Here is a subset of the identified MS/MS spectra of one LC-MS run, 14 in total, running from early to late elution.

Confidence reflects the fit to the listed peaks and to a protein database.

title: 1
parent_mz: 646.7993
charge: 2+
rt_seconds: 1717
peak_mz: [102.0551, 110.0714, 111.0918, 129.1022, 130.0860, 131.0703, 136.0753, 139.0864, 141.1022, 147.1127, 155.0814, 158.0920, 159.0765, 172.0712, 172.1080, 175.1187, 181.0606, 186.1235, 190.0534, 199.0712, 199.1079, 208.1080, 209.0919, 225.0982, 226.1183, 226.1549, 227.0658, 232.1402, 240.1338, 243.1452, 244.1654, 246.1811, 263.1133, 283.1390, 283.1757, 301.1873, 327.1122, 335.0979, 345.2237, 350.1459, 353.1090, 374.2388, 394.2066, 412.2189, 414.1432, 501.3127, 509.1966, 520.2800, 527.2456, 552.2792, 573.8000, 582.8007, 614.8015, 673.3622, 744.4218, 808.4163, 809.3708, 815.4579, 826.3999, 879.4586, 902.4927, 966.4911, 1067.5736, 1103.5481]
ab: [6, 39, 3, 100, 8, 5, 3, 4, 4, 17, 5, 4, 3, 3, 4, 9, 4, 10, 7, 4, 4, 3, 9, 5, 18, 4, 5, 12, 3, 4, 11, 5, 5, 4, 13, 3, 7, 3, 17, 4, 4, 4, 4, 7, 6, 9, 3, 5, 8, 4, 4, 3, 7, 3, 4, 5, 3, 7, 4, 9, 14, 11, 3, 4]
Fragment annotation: y1 (147.11); y2 (246.18); y4 (374.24); y8 (808.42); y9 (879.46); y10 (966.49); y11 (1103.55); y11++ (552.28); b1 (190.05); b2 (327.11); b3 (414.14); y1-H2O (129.10); y1-NH3 (130.09); y8-CH4SO (744.42); y9-CH4SO (815.46); y10-CH4SO (902.49); y11-CH4SO++ (520.28); b2-CH4SO (263.11); b3-CH4SO (350.15); prec-CH4SO++ (614.80); H immonium (110.07)
Sequence: (ac)-M(ox)HSASSM(ox)LGAVK
Assignment confidence: 0.99
PTMs: acetylation on the N-terminus, oxidation on M1 and oxidation on M7; Chemical formula: C52H89N15O19S2; Order not fixed by the main ion series: S5-L8, G9-A10

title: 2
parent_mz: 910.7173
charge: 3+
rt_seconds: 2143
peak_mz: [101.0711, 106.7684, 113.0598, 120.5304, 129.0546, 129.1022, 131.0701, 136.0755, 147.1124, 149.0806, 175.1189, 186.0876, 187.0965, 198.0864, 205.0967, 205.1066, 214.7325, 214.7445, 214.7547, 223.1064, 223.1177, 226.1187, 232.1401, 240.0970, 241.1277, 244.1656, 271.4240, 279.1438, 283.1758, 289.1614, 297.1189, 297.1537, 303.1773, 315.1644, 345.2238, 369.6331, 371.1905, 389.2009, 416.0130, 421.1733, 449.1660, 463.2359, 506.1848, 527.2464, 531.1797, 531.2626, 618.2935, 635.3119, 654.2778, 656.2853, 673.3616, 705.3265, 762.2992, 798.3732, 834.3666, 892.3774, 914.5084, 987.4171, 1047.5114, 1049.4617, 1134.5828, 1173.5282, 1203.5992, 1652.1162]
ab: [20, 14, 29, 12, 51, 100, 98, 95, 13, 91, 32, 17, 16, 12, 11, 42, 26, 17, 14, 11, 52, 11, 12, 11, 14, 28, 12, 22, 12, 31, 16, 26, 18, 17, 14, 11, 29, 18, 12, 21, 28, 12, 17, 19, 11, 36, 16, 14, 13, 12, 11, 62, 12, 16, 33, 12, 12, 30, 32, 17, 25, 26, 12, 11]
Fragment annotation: y1 (175.12); y2 (232.14); y3 (289.16); y6 (531.26); y7 (618.29); y8 (705.33); y9 (834.37); y11 (1049.46); b4 (449.17); b5 (506.18); b7 (762.30); a4 (421.17); Q immonium (101.07); Y immonium (136.08)
Sequence: (pyro)-QSSYGQQSYNNQGQQNTESSGGQGGR
Assignment confidence: 0.90
PTMs: cyclisation to pyroglutamate on the N-terminus; Chemical formula: C107H160N38O47; Order not fixed by the main ion series: Q1-Y4, S8-Q15, N16-T17, G21-Q23

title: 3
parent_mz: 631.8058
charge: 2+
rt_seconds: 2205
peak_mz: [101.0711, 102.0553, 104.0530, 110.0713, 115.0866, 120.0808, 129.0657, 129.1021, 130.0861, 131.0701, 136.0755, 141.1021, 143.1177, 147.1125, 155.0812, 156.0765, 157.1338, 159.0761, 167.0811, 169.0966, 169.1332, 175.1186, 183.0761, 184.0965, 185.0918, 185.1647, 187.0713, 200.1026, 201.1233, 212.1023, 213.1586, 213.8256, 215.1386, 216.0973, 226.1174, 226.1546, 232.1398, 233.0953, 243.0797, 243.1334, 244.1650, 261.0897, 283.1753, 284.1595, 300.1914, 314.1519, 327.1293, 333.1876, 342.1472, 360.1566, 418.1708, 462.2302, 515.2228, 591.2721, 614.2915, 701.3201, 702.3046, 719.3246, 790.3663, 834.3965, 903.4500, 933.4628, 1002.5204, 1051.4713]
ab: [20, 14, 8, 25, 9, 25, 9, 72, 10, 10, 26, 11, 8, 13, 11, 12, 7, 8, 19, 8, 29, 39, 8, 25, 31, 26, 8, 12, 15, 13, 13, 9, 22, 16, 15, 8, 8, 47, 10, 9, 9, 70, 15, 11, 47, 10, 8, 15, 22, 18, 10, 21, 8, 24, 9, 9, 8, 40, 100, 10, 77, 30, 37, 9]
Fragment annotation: y1 (175.12); y3 (333.19); y4 (462.23); y5 (591.27); y6 (719.32); y7 (790.37); y8 (903.45); y9 (1002.52); b2 (261.09); b3 (360.16); y6-H2O (701.32); y6-NH3 (702.30); b2-H2O (243.08); b3-H2O (342.15); a1 (102.06); a2 (233.10); int(SA) (159.08); int(VL-CO) (185.16); int(AQ) (200.10); int(VL) (213.16); Q immonium (101.07); M immonium (104.05)
Sequence: EMVLAQEESAR
Assignment confidence: 0.99
PTMs: none; Chemical formula: C51H87N15O20S; Order not fixed by the main ion series: E1-M2, S9-A10

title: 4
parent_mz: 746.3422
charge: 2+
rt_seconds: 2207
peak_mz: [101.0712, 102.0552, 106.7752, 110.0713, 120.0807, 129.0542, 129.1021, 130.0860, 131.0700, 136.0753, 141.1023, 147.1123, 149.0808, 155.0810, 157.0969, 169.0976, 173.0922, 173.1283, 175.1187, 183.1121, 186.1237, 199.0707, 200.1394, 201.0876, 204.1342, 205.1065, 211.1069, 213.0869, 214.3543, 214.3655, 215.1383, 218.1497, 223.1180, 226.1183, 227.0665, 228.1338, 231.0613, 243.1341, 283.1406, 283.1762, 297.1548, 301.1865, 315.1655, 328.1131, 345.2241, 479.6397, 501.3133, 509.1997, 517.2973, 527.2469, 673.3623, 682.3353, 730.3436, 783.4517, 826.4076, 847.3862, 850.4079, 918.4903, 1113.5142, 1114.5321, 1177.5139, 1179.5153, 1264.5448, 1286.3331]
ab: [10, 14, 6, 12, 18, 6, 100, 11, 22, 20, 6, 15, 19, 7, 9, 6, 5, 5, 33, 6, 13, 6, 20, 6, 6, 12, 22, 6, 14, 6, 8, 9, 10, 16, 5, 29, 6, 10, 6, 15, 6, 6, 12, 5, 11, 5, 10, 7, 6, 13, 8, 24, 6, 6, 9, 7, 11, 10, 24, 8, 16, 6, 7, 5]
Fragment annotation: y1 (175.12); y8 (850.41); y11 (1177.51); y12 (1264.54); b2 (228.13); b3 (315.17); b5 (527.25); y11-CH4SO (1113.51); b2-NH3 (211.11); b3-H2O (297.15); a2 (200.14); int(PDD) (328.11); E immonium (102.06)
Sequence: NLSPDDGGSVEVM(ox)R
Assignment confidence: 0.90
PTMs: oxidation on M13; Chemical formula: C59H98N18O25S; Order not fixed by the main ion series: N1-L2, P4-D5, G7-M13

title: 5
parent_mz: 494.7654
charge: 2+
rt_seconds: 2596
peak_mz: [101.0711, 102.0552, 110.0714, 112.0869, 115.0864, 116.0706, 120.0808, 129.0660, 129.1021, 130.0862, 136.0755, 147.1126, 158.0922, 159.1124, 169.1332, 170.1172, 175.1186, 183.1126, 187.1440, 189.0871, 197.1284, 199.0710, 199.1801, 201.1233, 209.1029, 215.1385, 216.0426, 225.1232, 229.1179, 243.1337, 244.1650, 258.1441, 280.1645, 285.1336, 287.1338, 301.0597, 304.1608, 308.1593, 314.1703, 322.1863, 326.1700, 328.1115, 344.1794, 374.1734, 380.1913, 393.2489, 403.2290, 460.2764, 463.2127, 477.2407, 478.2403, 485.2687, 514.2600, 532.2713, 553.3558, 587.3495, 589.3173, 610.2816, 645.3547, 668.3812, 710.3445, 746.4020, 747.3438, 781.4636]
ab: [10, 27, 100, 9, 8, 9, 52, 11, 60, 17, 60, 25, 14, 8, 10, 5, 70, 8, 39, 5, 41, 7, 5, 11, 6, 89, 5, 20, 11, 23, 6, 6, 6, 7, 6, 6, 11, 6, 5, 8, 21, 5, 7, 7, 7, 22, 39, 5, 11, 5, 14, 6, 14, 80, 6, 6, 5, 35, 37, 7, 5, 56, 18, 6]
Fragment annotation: y1 (175.12); y2 (304.16); y3 (403.23); y4 (532.27); y5 (645.35); y6 (746.40); b2 (243.13); b3 (344.18); y1-NH3 (158.09); y2-NH3 (287.13); y4-H2O (514.26); b2-H2O (225.12); b3-H2O (326.17); a1 (102.06); a2 (215.14); int(EV-CO) (201.12); int(EV) (229.12); R-NH3 immonium (112.09)
Sequence: ELTLEVER
Assignment confidence: 0.90
PTMs: none; Chemical formula: C42H73N11O16; Order not fixed by the main ion series: E1-L2

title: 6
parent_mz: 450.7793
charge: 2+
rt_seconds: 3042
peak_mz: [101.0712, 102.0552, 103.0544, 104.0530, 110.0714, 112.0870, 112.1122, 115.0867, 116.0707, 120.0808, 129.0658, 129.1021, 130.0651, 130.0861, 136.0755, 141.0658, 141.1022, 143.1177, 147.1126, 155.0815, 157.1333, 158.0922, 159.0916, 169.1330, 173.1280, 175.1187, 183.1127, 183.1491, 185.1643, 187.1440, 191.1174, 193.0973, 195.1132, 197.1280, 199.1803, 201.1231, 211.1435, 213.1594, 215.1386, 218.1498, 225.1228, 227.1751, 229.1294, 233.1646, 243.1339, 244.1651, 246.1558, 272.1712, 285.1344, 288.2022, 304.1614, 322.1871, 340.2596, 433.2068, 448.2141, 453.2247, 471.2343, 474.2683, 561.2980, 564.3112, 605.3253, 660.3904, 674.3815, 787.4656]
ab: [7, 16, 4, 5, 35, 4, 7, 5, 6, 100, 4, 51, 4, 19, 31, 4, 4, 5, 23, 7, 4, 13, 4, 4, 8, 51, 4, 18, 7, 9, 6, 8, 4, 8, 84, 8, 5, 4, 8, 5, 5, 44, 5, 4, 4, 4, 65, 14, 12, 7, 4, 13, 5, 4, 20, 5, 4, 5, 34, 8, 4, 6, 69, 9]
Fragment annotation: y1 (175.12); y2 (246.16); y5 (561.30); y6 (674.38); y7 (787.47); b2 (227.18); b3 (340.26); y1-NH3 (158.09); y2-NH3 (229.13); a2 (199.18); R-NH3 immonium (112.09)
Sequence: LLLDSIAR
Assignment confidence: 0.95
PTMs: none; Chemical formula: C40H73N11O12; Order not fixed by the main ion series: D4-I6

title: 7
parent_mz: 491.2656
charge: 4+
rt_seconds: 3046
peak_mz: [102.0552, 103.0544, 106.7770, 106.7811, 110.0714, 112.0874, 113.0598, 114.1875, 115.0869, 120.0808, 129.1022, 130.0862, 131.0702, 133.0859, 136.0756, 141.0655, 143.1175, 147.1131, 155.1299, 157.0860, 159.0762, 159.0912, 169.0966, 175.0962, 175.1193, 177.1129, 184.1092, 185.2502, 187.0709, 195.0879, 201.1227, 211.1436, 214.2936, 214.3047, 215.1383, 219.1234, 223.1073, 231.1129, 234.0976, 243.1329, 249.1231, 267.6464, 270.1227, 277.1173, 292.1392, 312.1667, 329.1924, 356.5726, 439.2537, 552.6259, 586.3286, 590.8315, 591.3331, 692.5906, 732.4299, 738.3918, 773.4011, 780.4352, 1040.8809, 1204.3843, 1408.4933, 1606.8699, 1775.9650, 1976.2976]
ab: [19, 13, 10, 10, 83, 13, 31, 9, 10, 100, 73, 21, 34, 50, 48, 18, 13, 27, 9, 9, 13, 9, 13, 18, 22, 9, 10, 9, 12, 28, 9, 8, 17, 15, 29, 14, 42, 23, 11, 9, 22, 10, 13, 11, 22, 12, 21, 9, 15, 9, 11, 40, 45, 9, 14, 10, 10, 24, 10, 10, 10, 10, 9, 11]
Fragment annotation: y1 (175.12); y3 (329.19); y6 (586.33); y8 (780.44); y11++ (590.83); y14++ (738.39); b2 (277.12); y3-NH3 (312.17); a1 (102.06); a2 (249.12); int(PGH) (292.14); H immonium (110.07); R-NH3 immonium (112.09); F immonium (120.08); y11++ 13C (591.33)
Sequence: EFLPGHTPFRPPGSLGPR
Assignment confidence: 0.90
PTMs: none; Chemical formula: C91H136N26O23; Order not fixed by the main ion series: E1-F2, L3-P4, G5-T7, P8-R10, G13-L15, G16-P17

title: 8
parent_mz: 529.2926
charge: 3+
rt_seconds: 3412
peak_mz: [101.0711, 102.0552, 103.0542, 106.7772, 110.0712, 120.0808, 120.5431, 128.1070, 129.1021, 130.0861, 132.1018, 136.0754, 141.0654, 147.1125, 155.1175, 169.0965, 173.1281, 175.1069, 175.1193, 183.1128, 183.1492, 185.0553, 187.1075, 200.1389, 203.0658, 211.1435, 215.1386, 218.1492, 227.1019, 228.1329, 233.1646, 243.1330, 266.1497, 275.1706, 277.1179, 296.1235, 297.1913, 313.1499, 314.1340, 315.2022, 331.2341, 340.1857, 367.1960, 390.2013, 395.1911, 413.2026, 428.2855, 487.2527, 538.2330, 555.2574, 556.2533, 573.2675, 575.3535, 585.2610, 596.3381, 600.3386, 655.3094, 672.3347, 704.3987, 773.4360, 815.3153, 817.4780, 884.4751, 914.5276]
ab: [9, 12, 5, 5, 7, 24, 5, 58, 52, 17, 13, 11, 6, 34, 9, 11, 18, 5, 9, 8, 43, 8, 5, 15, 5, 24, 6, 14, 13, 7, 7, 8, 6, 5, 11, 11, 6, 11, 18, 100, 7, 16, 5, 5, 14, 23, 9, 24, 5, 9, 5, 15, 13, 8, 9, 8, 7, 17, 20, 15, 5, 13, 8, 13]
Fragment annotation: y1 (147.11); y2 (218.15); y3 (315.20); y4 (428.29); y5 (575.35); y6 (704.40); y7 (817.48); y8 (914.53); b5 (573.27); b6 (672.33); y1-H2O (129.10); y1-NH3 (130.09); y2-H2O (200.14); y3-H2O (297.19); b5-H2O (555.26); b6-NH3 (655.31); int(PES-H2O) (296.12); int(PES) (314.13); int(PLE) (340.19); int(LEF) (390.20); int(PESV) (413.20); int(PLEF) (487.25); int(PLEFI) (600.34); E immonium (102.06); F immonium (120.08)
Sequence: KMPESVPLEFIPAK
Assignment confidence: 0.99
PTMs: none; Chemical formula: C74H120N16O20S; Order not fixed by the main ion series: K1-S5

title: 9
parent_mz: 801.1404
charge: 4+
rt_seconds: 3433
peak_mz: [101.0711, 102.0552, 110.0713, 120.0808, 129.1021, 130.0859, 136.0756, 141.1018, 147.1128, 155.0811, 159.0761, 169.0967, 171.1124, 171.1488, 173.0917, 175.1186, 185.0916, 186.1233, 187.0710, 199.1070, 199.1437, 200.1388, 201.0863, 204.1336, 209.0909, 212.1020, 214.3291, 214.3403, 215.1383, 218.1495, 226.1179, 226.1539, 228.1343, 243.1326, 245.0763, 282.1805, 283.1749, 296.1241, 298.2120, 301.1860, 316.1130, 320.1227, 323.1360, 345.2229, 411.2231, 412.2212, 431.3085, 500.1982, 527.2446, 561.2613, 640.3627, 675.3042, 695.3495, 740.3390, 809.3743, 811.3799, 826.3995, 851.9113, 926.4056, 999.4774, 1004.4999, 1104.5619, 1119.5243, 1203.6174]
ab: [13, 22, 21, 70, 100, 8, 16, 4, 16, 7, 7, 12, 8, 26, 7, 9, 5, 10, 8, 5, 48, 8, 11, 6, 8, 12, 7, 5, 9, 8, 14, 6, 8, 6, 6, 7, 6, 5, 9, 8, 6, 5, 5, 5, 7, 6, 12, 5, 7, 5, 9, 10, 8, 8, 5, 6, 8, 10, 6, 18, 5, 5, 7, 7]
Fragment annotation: y1 (147.11); y3 (431.31); y9 (1104.56); y12++ (695.35); y15++ (851.91); b2 (199.14); b3 (298.21); y1-H2O (129.10); y1-NH3 (130.09); a2 (171.15); int(PAI) (282.18); int(EAD) (316.11); int(PAIE) (411.22); int(PTDGE) (500.20); Q immonium (101.07); E immonium (102.06); F immonium (120.08)
Sequence: VVVPAIEEAEADEFPTDGEVTAQEEDRKK
Assignment confidence: 0.90
PTMs: none; Chemical formula: C137H217N35O53; Order not fixed by the main ion series: P4-F14, P15-D17, G18-V20, T21-D26, R27-K28

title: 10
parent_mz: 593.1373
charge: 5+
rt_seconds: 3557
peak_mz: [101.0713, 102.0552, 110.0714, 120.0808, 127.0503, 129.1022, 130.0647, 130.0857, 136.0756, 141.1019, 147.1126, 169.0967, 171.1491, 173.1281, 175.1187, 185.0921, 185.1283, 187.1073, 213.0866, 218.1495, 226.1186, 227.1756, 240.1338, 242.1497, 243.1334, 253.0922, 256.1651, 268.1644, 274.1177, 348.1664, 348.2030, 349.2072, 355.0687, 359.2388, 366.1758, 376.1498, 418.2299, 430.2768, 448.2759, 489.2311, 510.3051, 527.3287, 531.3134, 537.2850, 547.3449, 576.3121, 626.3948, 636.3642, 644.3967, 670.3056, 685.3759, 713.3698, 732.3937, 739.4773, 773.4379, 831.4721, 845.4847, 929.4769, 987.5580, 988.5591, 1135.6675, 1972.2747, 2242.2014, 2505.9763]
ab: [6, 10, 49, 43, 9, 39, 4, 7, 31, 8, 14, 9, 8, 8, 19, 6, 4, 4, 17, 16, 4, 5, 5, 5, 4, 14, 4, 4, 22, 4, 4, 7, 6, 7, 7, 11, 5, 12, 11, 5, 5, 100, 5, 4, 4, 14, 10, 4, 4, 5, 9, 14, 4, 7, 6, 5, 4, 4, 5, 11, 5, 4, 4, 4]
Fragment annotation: y1 (175.12); y3 (359.24); y4 (430.28); y5 (527.33); y6 (626.39); y7 (739.48); b2 (253.09); b2++ (127.05); b3 (366.18); b5 (576.31); b6 (713.37); y5-NH3 (510.31); b3-H2O (348.17); a6 (685.38); int(PA-CO) (141.10); int(PA) (169.10); int(PD-CO) (185.09); int(AL) (185.13); int(PD) (213.09); int(PAA) (240.13); int(AAL) (256.17); int(PAV) (268.16); int(PLH) (348.20); int(PDY) (376.15); int(PDYL) (489.23); H immonium (110.07); Y immonium (136.08)
Sequence: HDLPLHPAVVKPHLGHVPDYLVPAALR
Assignment confidence: 0.90
PTMs: none; Chemical formula: C139H217N39O33; Order not fixed by the main ion series: H1-D2, P4-L5, P7-Y20, A25-L26

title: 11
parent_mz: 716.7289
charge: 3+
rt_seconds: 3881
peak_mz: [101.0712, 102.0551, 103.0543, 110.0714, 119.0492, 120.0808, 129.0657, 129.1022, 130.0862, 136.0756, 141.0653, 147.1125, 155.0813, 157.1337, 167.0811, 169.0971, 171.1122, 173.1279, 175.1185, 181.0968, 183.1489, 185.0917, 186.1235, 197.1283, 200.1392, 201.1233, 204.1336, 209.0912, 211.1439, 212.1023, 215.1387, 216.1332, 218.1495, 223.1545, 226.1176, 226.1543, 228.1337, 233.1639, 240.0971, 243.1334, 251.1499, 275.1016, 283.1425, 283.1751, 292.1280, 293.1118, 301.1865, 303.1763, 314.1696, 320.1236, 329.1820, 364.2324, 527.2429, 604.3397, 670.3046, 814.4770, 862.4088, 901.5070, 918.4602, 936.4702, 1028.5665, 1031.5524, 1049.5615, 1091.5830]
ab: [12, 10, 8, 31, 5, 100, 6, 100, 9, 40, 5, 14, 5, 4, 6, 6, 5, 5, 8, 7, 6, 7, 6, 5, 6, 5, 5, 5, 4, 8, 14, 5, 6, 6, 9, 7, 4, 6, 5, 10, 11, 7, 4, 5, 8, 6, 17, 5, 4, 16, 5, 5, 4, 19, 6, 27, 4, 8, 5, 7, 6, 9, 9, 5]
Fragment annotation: y1 (175.12); y6 (604.34); y8 (814.48); y9 (901.51); b2 (243.13); b9 (936.47); b10 (1049.56); b9-H2O (918.46); b10-H2O (1031.55); a2 (215.14); int(GSIA) (329.18); E immonium (102.06); H immonium (110.07)
Sequence: LELGLHEGSLPTSPLGSIATR
Assignment confidence: 0.90
PTMs: none; Chemical formula: C94H158N26O31; Order not fixed by the main ion series: L1-E2, L3-S9, P11-T12, P14-L15, G16-T20

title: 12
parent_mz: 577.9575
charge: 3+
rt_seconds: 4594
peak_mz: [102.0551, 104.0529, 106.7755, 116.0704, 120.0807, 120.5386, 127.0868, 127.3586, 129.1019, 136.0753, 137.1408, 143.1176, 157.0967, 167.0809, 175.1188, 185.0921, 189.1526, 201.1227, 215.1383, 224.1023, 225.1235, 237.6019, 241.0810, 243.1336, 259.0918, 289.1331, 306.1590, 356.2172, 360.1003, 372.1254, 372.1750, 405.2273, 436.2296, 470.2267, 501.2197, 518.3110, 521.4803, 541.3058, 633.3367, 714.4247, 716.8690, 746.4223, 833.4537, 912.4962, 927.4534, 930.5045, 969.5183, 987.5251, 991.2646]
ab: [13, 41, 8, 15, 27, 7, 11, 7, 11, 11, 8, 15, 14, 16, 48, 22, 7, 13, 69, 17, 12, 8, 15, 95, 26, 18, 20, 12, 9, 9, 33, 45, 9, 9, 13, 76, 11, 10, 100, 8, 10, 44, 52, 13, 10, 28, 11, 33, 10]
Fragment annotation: y1 (175.12); y2 (306.16); y3 (405.23); y4 (518.31); y5 (633.34); y6 (746.42); y7 (833.45); y8 (930.50); y9 (987.53); b2 (243.13); b3 (356.22); y2-NH3 (289.13); y8-H2O (912.50); y9-H2O (969.52); b2-H2O (225.12); a2 (215.14); int(PS-CO) (157.10); int(PS-H2O) (167.08); int(PS) (185.09); int(SL) (201.12); int(EE-H2O) (241.08); int(EE) (259.09); int(ELE) (372.18); int(ELEE) (501.22); E immonium (102.06); M immonium (104.05)
Sequence: IELEEMGPSLDLVMR
Assignment confidence: 0.99
PTMs: none; Chemical formula: C74H126N18O25S2; Order not fixed by the main ion series: I1-E2, E4-M6

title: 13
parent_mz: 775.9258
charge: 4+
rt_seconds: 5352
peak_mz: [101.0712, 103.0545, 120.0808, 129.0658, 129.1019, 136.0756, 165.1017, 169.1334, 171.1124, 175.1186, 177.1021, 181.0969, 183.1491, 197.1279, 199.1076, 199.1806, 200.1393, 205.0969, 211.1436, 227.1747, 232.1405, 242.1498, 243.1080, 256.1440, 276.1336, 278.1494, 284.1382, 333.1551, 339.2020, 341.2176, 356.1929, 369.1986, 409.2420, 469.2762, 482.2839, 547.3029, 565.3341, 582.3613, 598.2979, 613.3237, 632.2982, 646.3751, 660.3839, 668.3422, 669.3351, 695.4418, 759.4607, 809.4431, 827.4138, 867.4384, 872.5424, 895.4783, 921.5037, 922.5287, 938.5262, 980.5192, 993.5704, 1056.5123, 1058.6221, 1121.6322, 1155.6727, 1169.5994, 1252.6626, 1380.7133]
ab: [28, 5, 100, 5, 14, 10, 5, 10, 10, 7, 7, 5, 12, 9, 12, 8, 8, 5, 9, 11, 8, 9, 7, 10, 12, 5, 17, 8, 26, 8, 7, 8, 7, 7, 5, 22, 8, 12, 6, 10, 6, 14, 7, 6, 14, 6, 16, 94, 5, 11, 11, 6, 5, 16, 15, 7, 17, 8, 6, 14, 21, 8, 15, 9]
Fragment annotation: y1 (175.12); y2 (232.14); y3 (369.20); y4 (482.28); y5 (613.32); y7 (809.44); y8 (922.53); y9 (993.57); y10 (1121.63); y11 (1252.66); y12 (1380.71); b2 (227.17); b4 (469.28); b5 (582.36); b6 (695.44); b9 (938.53); b5-NH3 (565.33); b9-NH3 (921.50); a2 (199.18); int(AG) (129.07); int(VP-CO) (169.13); int(GF-CO) (177.10); int(PT-H2O) (181.10); int(PI-CO) (183.15); int(VP) (197.13); int(PT) (199.11); int(GF) (205.10); int(PI) (211.14); int(LQ) (242.15); int(QN) (243.11); int(FQ) (276.13); int(GFQ) (333.16); int(PIQ) (339.20); int(NIL) (341.22); int(LQN) (356.19); int(PTPI) (409.24); int(PIQMQ) (598.30); int(PTPIQM) (668.34); int(PIQMQA) (669.34); Q immonium (101.07); F immonium (120.08)
Sequence: LLQNILDAGFQVPTPIQMQAIPVMLHGR
Assignment confidence: 0.99
PTMs: none; Chemical formula: C140H230N38O37S2; Order not fixed by the main ion series: Q3-N4, D7-G9, F10-I16, P22-V23
Likely also present: LGPVTETETQLPWILVGETLK, 3+, precursor 775.43. Ions: b2 (171.11); y6 (646.38); y7 (759.46); b8 (827.41); y8 (872.54); b10 (1056.51); y9 (1058.62); y10 (1155.67); b11 (1169.60)

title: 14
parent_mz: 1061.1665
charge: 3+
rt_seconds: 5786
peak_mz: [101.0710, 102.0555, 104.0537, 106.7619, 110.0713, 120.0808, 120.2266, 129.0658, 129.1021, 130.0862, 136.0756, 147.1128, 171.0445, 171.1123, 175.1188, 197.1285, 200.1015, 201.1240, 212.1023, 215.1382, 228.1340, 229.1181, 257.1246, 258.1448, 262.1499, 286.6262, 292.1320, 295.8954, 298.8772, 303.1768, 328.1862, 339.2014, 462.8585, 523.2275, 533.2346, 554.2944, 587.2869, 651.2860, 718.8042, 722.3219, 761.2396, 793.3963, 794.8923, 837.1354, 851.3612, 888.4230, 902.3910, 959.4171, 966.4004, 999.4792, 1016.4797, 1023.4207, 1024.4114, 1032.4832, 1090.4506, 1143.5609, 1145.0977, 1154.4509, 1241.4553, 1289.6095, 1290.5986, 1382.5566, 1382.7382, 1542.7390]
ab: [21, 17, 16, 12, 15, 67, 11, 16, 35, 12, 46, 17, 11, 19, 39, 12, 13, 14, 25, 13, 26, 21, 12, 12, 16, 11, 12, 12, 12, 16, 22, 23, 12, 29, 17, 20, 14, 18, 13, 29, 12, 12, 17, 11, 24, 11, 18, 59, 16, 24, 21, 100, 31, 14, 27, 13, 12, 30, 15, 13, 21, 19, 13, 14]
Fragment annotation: y1 (175.12); y2 (262.15); y4 (523.23); y5 (651.29); y6 (722.32); y7 (851.36); y8 (966.40); y9 (1023.42); y10 (1154.45); y12 (1382.56); b2 (171.11); b3 (258.14); b14 (1289.61); y5-CH4SO (587.29); y8-CH4SO (902.39); y9-CH4SO (959.42); y10-CH4SO (1090.45); b4-H2O (339.20); b7-H2O (554.29); int(AGA) (200.10); int(VAG) (228.13); int(AGGA) (257.12); int(VLD) (328.19); int(FEQQ) (533.23); Q immonium (101.07); E immonium (102.06); M immonium (104.05); F immonium (120.08)
Sequence: GLSVSGAGGAFEQQVAGAVLDLMGDEAQNM(ox)SR
Assignment confidence: 0.90
PTMs: oxidation on M30; Chemical formula: C131H213N39O49S2; Order not fixed by the main ion series: G1-L2, V4-Q14, V15-L20, D21-L22, N29-M30

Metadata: Sample organism: Mus musculus. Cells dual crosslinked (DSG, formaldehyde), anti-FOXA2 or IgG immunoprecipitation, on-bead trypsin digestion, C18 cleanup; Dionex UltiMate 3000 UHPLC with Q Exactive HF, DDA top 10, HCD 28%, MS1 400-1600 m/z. Conditions of this sample: strain: Fh1-/- clone 1 cell line; material: cells; genotype: Fh1 knockout; time: 48 hours culture; extract: RIME immunoprecipitation, on-bead tryptic digest. The peptides result from digestion with trypsin. Which instrument and fragmentation? Q Exactive HF and HCD.